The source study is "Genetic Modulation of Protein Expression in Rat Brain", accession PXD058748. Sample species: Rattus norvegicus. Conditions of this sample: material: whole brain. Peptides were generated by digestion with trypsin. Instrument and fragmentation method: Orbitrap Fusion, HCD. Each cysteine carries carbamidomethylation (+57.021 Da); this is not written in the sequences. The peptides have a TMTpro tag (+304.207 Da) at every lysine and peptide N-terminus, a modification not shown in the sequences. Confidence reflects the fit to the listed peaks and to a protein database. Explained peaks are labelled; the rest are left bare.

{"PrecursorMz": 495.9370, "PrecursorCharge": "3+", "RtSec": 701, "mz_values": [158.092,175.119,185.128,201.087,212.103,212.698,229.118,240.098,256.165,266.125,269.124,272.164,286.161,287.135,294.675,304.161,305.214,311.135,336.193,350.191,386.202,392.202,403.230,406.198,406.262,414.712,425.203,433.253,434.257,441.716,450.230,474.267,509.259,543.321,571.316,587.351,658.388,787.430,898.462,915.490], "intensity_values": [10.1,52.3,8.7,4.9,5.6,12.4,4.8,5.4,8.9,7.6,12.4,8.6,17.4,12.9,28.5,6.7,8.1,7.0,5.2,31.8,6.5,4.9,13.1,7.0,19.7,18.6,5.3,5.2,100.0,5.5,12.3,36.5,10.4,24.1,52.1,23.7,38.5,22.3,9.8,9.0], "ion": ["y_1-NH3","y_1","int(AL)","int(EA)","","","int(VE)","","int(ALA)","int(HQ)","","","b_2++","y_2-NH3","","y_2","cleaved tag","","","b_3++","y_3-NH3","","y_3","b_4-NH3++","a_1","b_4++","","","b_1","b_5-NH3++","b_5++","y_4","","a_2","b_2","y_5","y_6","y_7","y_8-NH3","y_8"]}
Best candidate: EHQEALAVER
Confidence: confident
Modifications: only the fixed ones; Molecular formula: C57[13C]7H105N17[15N]2O21; Theoretical neutral mass: 1484.7908 Da; Bonds covered: 9 of 9; Species: Rattus norvegicus; Measured neutral mass: 1484.789 Da